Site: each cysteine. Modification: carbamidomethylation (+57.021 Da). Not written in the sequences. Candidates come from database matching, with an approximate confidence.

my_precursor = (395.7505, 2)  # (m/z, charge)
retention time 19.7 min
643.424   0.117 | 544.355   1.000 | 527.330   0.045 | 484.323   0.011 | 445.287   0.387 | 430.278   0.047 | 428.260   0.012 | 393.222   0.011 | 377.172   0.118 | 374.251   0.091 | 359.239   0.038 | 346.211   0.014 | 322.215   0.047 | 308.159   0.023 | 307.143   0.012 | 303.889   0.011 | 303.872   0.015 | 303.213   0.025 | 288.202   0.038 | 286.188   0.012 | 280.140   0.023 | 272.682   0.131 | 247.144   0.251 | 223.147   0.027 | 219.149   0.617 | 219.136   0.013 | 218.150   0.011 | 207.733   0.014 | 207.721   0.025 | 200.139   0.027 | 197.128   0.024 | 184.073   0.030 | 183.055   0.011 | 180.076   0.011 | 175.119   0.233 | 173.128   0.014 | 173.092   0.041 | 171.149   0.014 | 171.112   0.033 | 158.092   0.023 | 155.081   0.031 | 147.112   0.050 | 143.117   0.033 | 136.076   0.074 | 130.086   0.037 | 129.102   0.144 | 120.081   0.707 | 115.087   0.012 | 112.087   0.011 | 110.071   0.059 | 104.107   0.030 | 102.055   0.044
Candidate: FVVAAKR
Reliability: 99%
Mods: none | Molecular formula: C37H63N11O8 | Theoretical neutral mass: 789.4861 Da | Bond coverage: 6 of 6 | Source protein: 3-ketoacyl-CoA thiolase, mitochondrial (ACAA2, P42765) | Location: 8-14 | Neutral mass: 789.486 Da | Cleavage: one end was not made by the enzyme
Peak annotations:
y1 175.12
y2 303.21
y3 374.25
y4 445.29
y4++ 223.15
y5 544.36
y5++ 272.68
y6 643.42
y6++ 322.22
b2 247.14
b3 346.21
y1-NH3 158.09
y2-NH3 286.19
y4-NH3 428.26
y5-NH3 527.33
a2 219.15
VA-CO internal 143.12
VA internal 171.11
AK internal 200.14
Imm-R-NH3 112.09
Imm-F 120.08

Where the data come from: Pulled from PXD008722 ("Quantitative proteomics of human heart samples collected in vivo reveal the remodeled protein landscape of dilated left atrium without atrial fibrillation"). Sample species: Homo sapiens. Experimental condition: material: right atrium biopsy; clinical group: mitral valve regurgitation; fraction: 5. Protease: trypsin. MS/MS on Q Exactive, fragmentation by HCD.